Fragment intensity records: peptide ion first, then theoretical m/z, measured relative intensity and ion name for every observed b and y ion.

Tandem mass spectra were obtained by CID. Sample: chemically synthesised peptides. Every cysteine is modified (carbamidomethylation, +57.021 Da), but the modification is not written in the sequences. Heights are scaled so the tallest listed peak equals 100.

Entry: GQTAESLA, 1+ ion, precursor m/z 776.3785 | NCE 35
419.214 2 y4
487.215 9 b5
490.251 2 y5
574.247 11 b6
591.298 6 y6
687.331 100 b7

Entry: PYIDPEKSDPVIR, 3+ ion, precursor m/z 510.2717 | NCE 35
175.119 4 y1
242.666 9 y4++
261.123 25 b2
288.203 2 y2
300.179 2 y5++
343.695 1 y6++
374.207 8 b3
387.271 3 y3
407.743 13 y7++
422.216 4 b7++
465.732 11 b8++
472.264 19 y8++
484.324 96 y4
489.234 100 b4
520.790 83 y9++
523.245 18 b9++
571.772 6 b10++
578.304 25 y10++
586.287 7 b5
599.351 13 y5
621.306 9 b11++
634.846 78 y11++
677.848 5 b12++
686.383 30 y6
715.330 14 b6
716.378 44 y12++
814.478 9 y7
843.425 2 b7
943.521 1 y8
1045.484 2 b9

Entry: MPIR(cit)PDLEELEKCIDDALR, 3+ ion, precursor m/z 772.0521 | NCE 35
342.185 9 b3
359.240 7 y3
474.267 14 y4
495.755 2 y8++
499.270 2 b4
589.294 3 y5
616.819 5 y10++
681.340 4 y11++
702.378 3 y6
726.874 3 b12++
745.861 2 y12++
802.403 6 y13++
859.917 2 y14++
862.409 10 y7
863.431 5 b14++
908.443 100 y15++
920.945 6 b15++
953.476 2 b8
978.458 12 b16++
986.986 6 y16++
990.504 3 y8
1043.528 5 y17++
1070.519 8 b18++
1082.519 3 b9
1092.054 3 y18++
1195.603 1 b10
1324.645 3 b11

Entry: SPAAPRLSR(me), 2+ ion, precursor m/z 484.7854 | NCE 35
185.092 47 b2
189.135 80 y1
256.129 100 b3
273.180 2 y4++
276.167 60 y2
290.664 3 b6++
321.706 56 y5++
327.166 56 b4
347.206 16 b7++
357.224 68 y6++
389.251 98 y3
390.722 12 b8++
392.743 72 y7++
424.219 7 b5
441.269 92 y8++
545.352 9 y4
580.320 53 b6
642.405 62 y5
693.404 57 b7
713.442 24 y6
780.436 83 b8
784.479 13 y7
881.532 1 y8

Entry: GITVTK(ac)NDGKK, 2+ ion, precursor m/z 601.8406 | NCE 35
272.160 13 b3
332.229 9 y3
371.229 2 b4
416.730 9 y7++
436.230 2 b8++
447.256 5 y4
466.264 22 y8++
472.277 4 b5
516.788 100 y9++
561.299 17 y5
573.330 4 y10++
642.382 2 b6
731.405 27 y6
832.452 82 y7
871.452 8 b8
928.473 1 b9
931.521 24 y8
1032.568 21 y9
1056.568 8 b10

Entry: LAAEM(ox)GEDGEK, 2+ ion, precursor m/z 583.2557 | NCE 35
185.128 16 b2
256.166 8 b3
276.155 3 y2
333.177 13 y3
385.208 8 b4
391.155 5 y7++
448.204 12 y4
455.677 7 y8++
491.195 100 y9++
526.714 28 y10++
532.244 12 b5
577.246 4 y5
634.268 39 y6
718.308 8 b7
781.303 49 y7
833.335 11 b8
890.356 2 b9
910.346 33 y8
981.383 79 y9
1019.399 12 b10
1052.420 14 y10

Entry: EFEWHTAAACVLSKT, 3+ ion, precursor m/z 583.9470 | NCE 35
248.160 2 y2
335.193 9 y3
354.191 6 y6++
389.710 4 y7++
448.277 21 y4
522.233 4 b9++
547.345 19 y5
602.248 2 b10++
651.782 4 b11++
672.840 11 y12++
707.376 9 y6
708.324 13 b12++
737.361 11 y13++
751.840 13 b13++
778.413 4 y7
815.888 100 b14++
849.450 4 y8

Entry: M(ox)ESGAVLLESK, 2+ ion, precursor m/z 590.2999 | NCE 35
234.145 29 y2
277.085 43 b2
344.716 4 y6++
363.187 28 y3
364.117 29 b3
380.234 3 y7++
408.745 6 y8++
421.139 4 b4
452.261 7 y9++
476.271 51 y4
492.176 22 b5
516.782 8 y10++
688.424 53 y6
704.328 18 b7
759.461 21 y7
816.483 74 y8
817.412 40 b8
903.515 100 y9
946.455 29 b9
1032.557 12 y10
1033.487 15 b10

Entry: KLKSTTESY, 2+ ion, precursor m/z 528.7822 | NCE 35
182.081 41 y1
242.186 12 b2
269.113 52 y2
330.208 6 b6++
370.281 20 b3
394.729 5 b7++
398.156 9 y3
438.245 31 b8++
457.313 1 b4
499.203 9 y4
558.361 8 b5
600.251 8 y5
659.409 17 b6
687.283 16 y6
788.451 100 b7
815.378 29 y7
875.483 29 b8
928.462 46 y8

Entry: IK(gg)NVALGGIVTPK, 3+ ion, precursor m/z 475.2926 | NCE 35
147.113 2 y1
244.166 10 y2
279.186 7 y5++
285.174 5 b4++
307.697 9 y6++
320.692 37 b5++
336.208 37 y7++
345.213 52 y3
356.229 5 b2
377.235 58 b6++
392.750 77 y8++
405.745 42 b7++
428.269 4 y9++
434.256 30 b8++
444.282 77 y4
470.272 1 b3
490.798 61 b9++
534.824 2 y11++
540.332 82 b10++
557.366 18 y5
569.341 15 b4
590.856 28 b11++
614.387 55 y6
639.382 7 b12++
640.378 65 b5
655.893 10 y12++
671.409 100 y7
753.462 22 b6
784.493 31 y8
810.483 5 b7
867.505 16 b8
980.589 1 b9

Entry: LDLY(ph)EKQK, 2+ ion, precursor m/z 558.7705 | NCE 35
229.118 9 b2
275.171 3 y2
342.202 3 b3
388.173 3 y5++
403.266 7 y3
444.715 100 y6++
485.718 2 b7++
502.228 42 y7++
532.309 18 y4
585.232 7 b4
714.275 4 b5
775.339 42 y5
842.370 4 b6
888.423 34 y6
970.428 6 b7
1003.450 8 y7

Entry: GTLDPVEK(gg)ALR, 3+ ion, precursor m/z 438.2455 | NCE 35
159.076 5 b2
175.119 2 y1
288.203 3 y2
301.193 6 y4++
359.240 5 y3
365.714 7 y5++
387.187 5 b4
463.775 36 y7++
477.748 1 b8++
513.267 1 b9++
521.288 23 y8++
577.830 100 y9++
583.309 2 b6
601.378 2 y4
712.351 1 b7
730.421 2 y5

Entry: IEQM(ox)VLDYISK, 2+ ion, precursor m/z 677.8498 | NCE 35
234.145 15 y2
243.134 9 b2
347.229 12 y3
371.193 8 b3
492.757 2 y8++
510.292 37 y4
518.228 11 b4
556.786 100 y9++
617.296 31 b5
621.308 12 y10++
625.319 55 y5
730.380 19 b6
738.403 69 y6
837.472 34 y7
845.407 19 b7
984.507 36 y8
1008.471 15 b8
1112.566 33 y9
1121.555 30 b9
1208.587 6 b10
1241.608 4 y10